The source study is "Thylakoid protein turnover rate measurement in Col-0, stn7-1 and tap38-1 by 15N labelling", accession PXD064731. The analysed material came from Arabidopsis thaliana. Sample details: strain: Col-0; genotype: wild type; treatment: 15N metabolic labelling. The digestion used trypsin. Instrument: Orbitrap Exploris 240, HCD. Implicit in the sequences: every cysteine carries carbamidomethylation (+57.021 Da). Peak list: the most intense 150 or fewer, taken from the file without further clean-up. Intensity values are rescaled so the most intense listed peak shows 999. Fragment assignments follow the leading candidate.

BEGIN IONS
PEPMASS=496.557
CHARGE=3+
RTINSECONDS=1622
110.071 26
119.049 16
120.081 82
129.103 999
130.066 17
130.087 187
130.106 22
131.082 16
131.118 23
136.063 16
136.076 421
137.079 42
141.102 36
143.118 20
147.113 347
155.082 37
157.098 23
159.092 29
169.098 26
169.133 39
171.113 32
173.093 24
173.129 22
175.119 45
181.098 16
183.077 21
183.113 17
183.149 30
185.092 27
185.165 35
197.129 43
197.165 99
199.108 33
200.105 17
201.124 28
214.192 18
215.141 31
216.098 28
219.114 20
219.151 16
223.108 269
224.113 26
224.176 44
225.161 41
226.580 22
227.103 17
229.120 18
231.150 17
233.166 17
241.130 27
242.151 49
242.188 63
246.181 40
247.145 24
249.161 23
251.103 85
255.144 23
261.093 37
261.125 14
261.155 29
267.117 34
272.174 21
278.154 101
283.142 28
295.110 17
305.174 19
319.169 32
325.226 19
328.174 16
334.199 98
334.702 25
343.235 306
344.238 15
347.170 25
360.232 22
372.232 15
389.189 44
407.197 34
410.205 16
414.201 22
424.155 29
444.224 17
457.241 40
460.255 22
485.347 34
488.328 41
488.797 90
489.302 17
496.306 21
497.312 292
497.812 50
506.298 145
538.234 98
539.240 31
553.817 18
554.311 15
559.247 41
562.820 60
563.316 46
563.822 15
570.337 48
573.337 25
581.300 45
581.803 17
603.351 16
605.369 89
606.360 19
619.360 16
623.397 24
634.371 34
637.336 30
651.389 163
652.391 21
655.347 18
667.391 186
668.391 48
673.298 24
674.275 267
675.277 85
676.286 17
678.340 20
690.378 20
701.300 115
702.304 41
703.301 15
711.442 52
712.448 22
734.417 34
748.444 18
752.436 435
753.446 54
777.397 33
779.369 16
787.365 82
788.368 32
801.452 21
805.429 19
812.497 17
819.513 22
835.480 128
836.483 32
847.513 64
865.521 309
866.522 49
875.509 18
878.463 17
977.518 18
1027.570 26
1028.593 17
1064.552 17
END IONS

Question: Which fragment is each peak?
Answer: 129.103 is y1-H2O; 130.087 is y1-NH3; 130.106 is y1-H2O isotope; 136.076 is immonium Y; 137.079 is immonium Y isotope; 147.113 is y1; 241.130 is b2-NH3; 261.125 is y2-NH3; 278.154 is y2; 389.189 is y3-H2O; 407.197 is y3; 424.155 is internal YME; 444.224 is b4; 538.234 is y4; 539.240 is y4 isotope; 559.247 is b5; 674.275 is b6; 675.277 is b6 isotope; 676.286 is b6 2nd isotope; 701.300 is y5; 702.304 is y5 isotope; 703.301 is y5 2nd isotope; 787.365 is b7; 788.368 is b7 isotope

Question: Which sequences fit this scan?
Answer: TREGN[Deamidated]DLYMEMK, probability 90%

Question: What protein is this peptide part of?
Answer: ATP synthase subunit beta, chloroplastic (atpB, P19366), residues 206 to 217.